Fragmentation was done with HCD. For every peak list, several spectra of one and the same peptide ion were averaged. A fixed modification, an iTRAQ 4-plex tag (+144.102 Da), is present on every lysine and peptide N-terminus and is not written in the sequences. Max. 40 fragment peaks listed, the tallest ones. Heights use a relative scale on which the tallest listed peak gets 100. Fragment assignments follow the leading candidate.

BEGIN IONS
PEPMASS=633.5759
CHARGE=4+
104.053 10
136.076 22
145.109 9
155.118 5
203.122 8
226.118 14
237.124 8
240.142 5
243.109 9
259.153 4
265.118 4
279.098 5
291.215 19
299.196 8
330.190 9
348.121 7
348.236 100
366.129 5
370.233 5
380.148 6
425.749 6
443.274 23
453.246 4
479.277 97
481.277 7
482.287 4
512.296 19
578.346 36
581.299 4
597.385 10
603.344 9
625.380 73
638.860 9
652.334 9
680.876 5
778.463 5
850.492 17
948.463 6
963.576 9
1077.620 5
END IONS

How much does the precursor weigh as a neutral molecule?
The neutral mass is 2530.274 Da, from (m/z − 1.00728) × 4.

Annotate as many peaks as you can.
291.215 y1 +K | 348.236 y2 +G | 479.277 y3 +M | 240.142 y3++ | 578.346 y4 +V | 778.463 y6 +SL | 259.153 b1 +N | 330.190 b2 +A | 443.274 b3 +I | 948.463 b7 | 512.296 b4-H3PO4 | 625.380 b5-H3PO4 | 850.492 b7-H3PO4 | 963.576 b8-H3PO4 | 1077.620 b9-H3PO4 | 226.118 int. PQ | 237.124 int. TY-CO | 243.109 int. NQ | 265.118 int. TY | 279.098 int. YD | 348.121 int. YDS-H2O | 366.129 int. YDS | 380.148 int. TYD | 453.246 int. PQLN | 581.299 int. PQLNQ | 652.334 int. PQLNQA | 104.053 Imm-M | 136.076 Imm-Y | 145.109 tag ion

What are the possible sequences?
1. NAIS[Phospho]LPQLNQATYDSLVMGK (0.99)

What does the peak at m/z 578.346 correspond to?
The peak at m/z 578.346 belongs to y4, i.e. the last 4 residues (VMGK), charge 1+.

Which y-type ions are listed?
y1, y2, y3, y4 and y6.

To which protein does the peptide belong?
Cdc42 effector protein 1 (Cdc42ep1, Q91W92), residues 118 to 137.

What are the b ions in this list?
b1, b2, b3 and b7.